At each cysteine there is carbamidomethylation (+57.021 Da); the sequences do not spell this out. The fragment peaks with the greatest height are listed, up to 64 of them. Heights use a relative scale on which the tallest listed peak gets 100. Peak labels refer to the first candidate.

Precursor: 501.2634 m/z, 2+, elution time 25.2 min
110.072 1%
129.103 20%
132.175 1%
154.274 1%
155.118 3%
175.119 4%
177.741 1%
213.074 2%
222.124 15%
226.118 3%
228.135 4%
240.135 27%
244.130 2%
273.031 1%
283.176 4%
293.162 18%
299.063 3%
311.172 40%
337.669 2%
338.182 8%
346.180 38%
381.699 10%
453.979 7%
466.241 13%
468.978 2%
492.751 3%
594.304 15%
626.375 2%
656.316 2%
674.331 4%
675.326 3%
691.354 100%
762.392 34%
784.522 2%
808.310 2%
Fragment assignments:
y1: 175.119
y2: 338.182
y3: 466.241
y4: 594.304
y5: 691.354
y5++: 346.180
y6: 762.392
y6++: 381.699
b2: 240.135
b3: 311.172
y5-NH3: 674.331
y5-NH3++: 337.669
b2-H2O: 222.124
b3-H2O: 293.162
a3: 283.176
prec-NH3++: 492.751
int PQ: 226.118
Matches:
* [Gln->pyro-Glu]-QKAPQQYR (99%)
Modifications: cyclisation to pyroglutamate on the N-terminus | Molecular formula: C44H68N14O13 | Calculated mass: 1000.5090 Da | Bond coverage: 6 of 7 | Species: Homo sapiens | Precursor neutral mass: 1000.512 Da | Order not fixed by the main ion series: Q1-K2

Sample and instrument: The material is from Homo sapiens. The protease here was trypsin. The technique used to fragment the peptides was HCD.